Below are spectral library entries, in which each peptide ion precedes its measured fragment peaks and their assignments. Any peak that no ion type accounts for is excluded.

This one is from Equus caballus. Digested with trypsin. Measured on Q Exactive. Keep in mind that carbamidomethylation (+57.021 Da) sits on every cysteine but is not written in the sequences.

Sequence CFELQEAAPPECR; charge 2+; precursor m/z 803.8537
> 133.043, 13% = a1
> 175.119, 20% = y1
> 280.112, 68% = a2
> 308.107, 53% = b2
> 335.150, 34% = y2
> 437.150, 72% = b3
> 658.298, 100% = y5
> 729.335, 22% = y6
> 800.370, 24% = y7
> 929.414, 25% = y8
Conf.: secure

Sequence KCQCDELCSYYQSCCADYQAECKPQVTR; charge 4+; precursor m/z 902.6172
> 133.043, 27% = imm C(cam)
> 136.076, 100% = imm Y
> 175.119, 13% = y1
> 198.124, 5% = internal PQ-CO
> 223.108, 9% = internal SY-CO
> 226.119, 19% = internal PQ
> 230.060, 5% = internal CS-H2O
> 232.075, 5% = internal CA
> 245.076, 8% = internal DE
> 248.070, 12% = internal CS
> 251.102, 5% = internal SY
> 276.065, 16% = internal CD
> 276.167, 10% = y2
> 289.134, 7% = b2
> 292.129, 17% = internal YQ
> 347.102, 13% = internal CAD
> 375.235, 5% = y3
> 405.106, 7% = internal CDE
> 507.133, 5% = internal CCAD
> 518.191, 4% = internal CDEL
> 600.347, 70% = y5
> 728.441, 10% = y6
> 821.293, 9% = b6
> 888.472, 16% = y7
> 934.375, 8% = b7
> 1017.515, 15% = y8
> 1088.552, 22% = y9
> 1163.423, 6% = b9-H2O
> 1181.428, 5% = b9
> 1216.616, 12% = y10
> 1344.504, 7% = b10
> 1379.674, 13% = y11
> 1494.699, 6% = y12
> 1565.729, 6% = y13
Conf.: secure

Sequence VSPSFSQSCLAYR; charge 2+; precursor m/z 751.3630
> 133.043, 17% = imm C(cam)
> 136.076, 28% = imm Y
> 159.113, 29% = a2
> 175.119, 69% = y1
> 187.108, 20% = b2
> 314.152, 31% = internal PSF-H2O
> 332.161, 9% = internal PSF
> 338.182, 23% = y2
> 409.220, 28% = y3
> 522.302, 16% = y4
> 682.334, 26% = y5
> 769.366, 65% = y6
> 897.424, 31% = y7
> 984.458, 100% = y8
> 1131.521, 65% = y9
> 1218.559, 65% = y10
> 1315.605, 26% = y11
Conf.: secure